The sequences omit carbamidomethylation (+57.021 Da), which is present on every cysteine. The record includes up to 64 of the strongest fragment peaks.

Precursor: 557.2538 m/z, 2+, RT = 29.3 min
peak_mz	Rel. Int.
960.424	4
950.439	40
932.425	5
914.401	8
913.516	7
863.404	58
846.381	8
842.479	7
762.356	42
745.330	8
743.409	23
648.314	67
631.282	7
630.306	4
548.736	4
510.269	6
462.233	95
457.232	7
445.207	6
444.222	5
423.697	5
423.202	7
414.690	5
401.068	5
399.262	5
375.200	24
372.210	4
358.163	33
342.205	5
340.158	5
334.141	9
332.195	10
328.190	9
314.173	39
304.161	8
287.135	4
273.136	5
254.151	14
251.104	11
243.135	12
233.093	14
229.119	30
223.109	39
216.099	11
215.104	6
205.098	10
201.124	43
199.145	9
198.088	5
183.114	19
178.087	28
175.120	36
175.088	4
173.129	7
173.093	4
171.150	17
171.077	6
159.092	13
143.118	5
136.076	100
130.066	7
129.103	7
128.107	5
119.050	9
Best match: YSTNWSAER
Certainty: confident
Modifications: none
Chemical formula: C48H68N14O17
Monoisotopic mass: 1112.4887 Da
Mass error: +3.9 ppm
Share of listed intensity explained: 60%
Protein match: Neuropilin-1 (NRP1, O14786)
Taxon: Homo sapiens
Measured neutral mass: 1112.493 Da
Order not shown by the fragments: none
Explained peaks:
175.120  y(1) +R
304.161  y(2) +E
375.200  y(3) +A
462.233  y(4) +S
648.314  y(5) +W
762.356  y(6) +N
863.404  y(7) +T
950.439  y(8) +S
251.104  b(2) +YS
287.135  y(2)-NH3
444.222  y(4)-H2O
445.207  y(4)-NH3
630.306  y(5)-H2O
631.282  y(5)-NH3
745.330  y(6)-NH3
846.381  y(7)-NH3
423.202  y(7)-H2O++
423.697  y(7)-NH3++
932.425  y(8)-H2O
233.093  b(2)-H2O
334.141  b(3)-H2O
223.109  a(2)
548.736  precursor-NH3++
198.088  TN-H2O internal
216.099  TN internal
136.076  Imm-Y
159.092  Imm-W

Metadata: The sample was prepared from Homo sapiens. Fragmentation type: HCD.